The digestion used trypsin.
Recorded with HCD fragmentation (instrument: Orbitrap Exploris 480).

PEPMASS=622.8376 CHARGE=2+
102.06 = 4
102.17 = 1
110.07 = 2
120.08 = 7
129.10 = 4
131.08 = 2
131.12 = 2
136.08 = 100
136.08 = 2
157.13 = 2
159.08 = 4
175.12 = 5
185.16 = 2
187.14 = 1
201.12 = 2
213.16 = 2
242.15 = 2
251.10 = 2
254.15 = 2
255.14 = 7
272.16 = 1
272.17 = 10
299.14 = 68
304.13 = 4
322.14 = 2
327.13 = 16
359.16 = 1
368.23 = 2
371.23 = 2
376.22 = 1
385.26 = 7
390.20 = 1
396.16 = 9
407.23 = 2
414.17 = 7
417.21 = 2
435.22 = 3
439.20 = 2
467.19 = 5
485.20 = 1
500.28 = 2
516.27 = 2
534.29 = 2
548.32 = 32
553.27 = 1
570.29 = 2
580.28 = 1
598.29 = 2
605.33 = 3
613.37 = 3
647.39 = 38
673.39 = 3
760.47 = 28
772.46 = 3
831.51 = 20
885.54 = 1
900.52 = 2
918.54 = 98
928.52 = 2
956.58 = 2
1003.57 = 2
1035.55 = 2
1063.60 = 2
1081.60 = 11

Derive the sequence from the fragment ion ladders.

The precursor is at m/z 622.8376, its charge is 2+, and its neutral mass is 1243.661 Da.

Take water plus a proton (19.018) as the start and read the y series from the C-terminus:
y1 175.12: +156.10 = R
y2 272.17: +97.05 = P
y3 385.26: +113.09 = L/I
y4 548.32: +163.06 = Y
y5 647.39: +99.07 = V
y6 760.47: +113.08 = L/I
y7 831.51: +71.04 = A
y8 918.54: +87.03 = S
y9 1081.60: +163.06 = Y
Delta mass, final y ion to intact peptide (MH+): 163.07 = Y

The b series is read from the N-terminus and starts from a proton (1.007):
b2 327.13: +326.12 = perhaps Y + Y
b3 414.17: +87.04 = S
b4 485.20: +71.03 = A
b5 598.29: +113.09 = L/I

The matching peptide is YYSALVYLPR; 1243.660 Da is its calculated mass. Telling L from I takes more than these masses.

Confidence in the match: almost certain
Fragment matches: 175.12 (y1); 272.17 (y2); 385.26 (y3); 548.32 (y4); 647.39 (y5); 760.47 (y6); 831.51 (y7); 918.54 (y8); 1081.60 (y9); 327.13 (b2); 414.17 (b3); 485.20 (b4); 598.29 (b5); 255.14 (y2-NH3); 368.23 (y3-NH3); 900.52 (y8-H2O); 1063.60 (y9-H2O); 396.16 (b3-H2O); 467.19 (b4-H2O); 580.28 (b5-H2O); 299.14 (a2); 570.29 (a5); 131.08 (internal-SA-CO); 159.08 (internal-SA); 185.16 (internal-LV-CO); 213.16 (internal-LV); 251.10 (internal-YS); 304.13 (internal-YSA-H2O); 322.14 (internal-YSA); 371.23 (internal-SALV); 376.22 (internal-LVY); 435.22 (internal-YSAL); 136.08 (Imm-Y)